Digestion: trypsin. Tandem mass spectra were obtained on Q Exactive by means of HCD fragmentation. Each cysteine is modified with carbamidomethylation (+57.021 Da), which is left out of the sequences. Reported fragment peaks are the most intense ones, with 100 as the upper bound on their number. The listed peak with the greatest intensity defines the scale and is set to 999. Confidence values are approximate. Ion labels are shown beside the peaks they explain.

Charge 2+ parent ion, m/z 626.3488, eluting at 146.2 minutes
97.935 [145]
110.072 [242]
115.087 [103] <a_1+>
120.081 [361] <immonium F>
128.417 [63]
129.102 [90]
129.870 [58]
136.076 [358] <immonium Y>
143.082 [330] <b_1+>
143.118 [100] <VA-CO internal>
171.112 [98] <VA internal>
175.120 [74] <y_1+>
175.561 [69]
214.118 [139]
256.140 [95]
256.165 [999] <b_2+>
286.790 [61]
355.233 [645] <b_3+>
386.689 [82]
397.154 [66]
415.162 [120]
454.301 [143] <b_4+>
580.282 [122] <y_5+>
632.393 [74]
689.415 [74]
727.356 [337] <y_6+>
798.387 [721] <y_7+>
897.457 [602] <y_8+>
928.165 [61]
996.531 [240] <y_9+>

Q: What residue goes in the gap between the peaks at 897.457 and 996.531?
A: The peaks are 99.074 apart, matching valine (V) with residue mass 99.068.

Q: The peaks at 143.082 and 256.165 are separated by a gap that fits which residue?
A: The gap equals 113.083 and corresponds to leucine or isoleucine (L/I), which has a residue mass of 113.084.

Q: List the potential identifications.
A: [Carbamyl]-VIVVAFANYGR
Confidence in the match: highly likely, 90%
Other contenders: none

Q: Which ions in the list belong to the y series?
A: y1, y5, y6, y7, y8 and y9.

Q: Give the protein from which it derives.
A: SUEL-type lectin domain-containing protein (NEMVEDRAFT_v1g142168, A7T1R8), residues 15 to 25.

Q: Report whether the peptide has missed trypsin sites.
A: No, none.

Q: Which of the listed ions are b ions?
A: b1, b2, b3 and b4.